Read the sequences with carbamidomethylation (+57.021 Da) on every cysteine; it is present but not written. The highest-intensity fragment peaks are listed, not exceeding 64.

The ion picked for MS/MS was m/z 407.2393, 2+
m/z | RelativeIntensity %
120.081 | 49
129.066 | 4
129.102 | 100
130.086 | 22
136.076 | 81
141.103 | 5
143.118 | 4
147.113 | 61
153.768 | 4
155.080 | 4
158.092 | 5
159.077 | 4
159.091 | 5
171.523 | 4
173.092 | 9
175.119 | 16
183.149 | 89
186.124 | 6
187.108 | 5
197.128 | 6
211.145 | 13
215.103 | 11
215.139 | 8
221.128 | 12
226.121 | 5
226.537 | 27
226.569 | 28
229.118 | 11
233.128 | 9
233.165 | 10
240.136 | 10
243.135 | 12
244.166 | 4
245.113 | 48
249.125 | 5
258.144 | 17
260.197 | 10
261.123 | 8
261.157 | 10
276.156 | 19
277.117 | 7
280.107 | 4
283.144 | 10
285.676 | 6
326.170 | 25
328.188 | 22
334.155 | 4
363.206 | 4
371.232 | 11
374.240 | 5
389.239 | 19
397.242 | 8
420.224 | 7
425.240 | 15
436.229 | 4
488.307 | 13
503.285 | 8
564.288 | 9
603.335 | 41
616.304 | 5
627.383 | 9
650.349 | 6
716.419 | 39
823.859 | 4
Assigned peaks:
mz,ion
147.11,y1
276.16,y2
389.24,y3
488.31,y4
603.34,y5
716.42,y6
211.15,b2
326.17,b3
425.24,b4
129.10,y1-18
130.09,y1-17
258.14,y2-18
371.23,y3-18
183.15,a2
397.24,a4
328.19,internal-LDV
Ranking:
1) PLDVLEK, tentative, 50%
2) PIDVLEK, tentative, 50%
These differ only by I and L, which have the same mass.
Observed mass: 812.464 Da

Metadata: Organism of origin: Fervidobacterium pennivorans DSM 9078. Sample conditions: strain: DSM 9078; genome: CP003260. The proteins were cleaved with trypsin. Spectra from Orbitrap Exploris 480.